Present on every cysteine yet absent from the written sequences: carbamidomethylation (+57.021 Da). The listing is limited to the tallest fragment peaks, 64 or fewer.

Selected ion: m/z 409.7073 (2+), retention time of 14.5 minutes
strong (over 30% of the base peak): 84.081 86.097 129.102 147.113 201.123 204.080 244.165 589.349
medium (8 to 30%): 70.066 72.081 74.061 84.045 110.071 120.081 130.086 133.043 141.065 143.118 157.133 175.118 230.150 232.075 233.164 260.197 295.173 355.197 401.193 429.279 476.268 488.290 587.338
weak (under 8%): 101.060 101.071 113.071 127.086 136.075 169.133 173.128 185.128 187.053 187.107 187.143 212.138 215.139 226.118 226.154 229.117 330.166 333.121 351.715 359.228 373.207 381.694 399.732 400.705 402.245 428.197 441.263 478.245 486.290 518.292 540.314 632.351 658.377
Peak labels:
mz,ion
70.066,P immonium
74.061,T immonium
84.045,E-H2O immonium
84.081,K-NH3 immonium
86.097,L/I immonium
129.102,y1-H2O
130.086,y1-NH3
133.043,a1
147.113,y1
204.080,a2
226.154,y2-H2O
232.075,b2
244.165,y2
333.121,b3
355.197,y3-H2O
373.207,y3
400.705,parent-H2O^2
401.193,parent-NH3^2
428.197,b4-H2O
486.290,y4
587.338,y5
658.377,y6
Best match: CATIEPK - 0.99
PTMs: only the fixed ones
Elemental formula: C34H59N9O12S
Mass error: -0.4 ppm
Explained intensity: 59%
Bonds covered: 6 of 6
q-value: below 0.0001
Taxon: Nasonia vitripennis

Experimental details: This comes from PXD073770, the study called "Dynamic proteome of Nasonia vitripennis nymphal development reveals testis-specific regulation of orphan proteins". Source species: Nasonia vitripennis. Proteins were digested with trypsin. The peptides were measured on Q Exactive HF.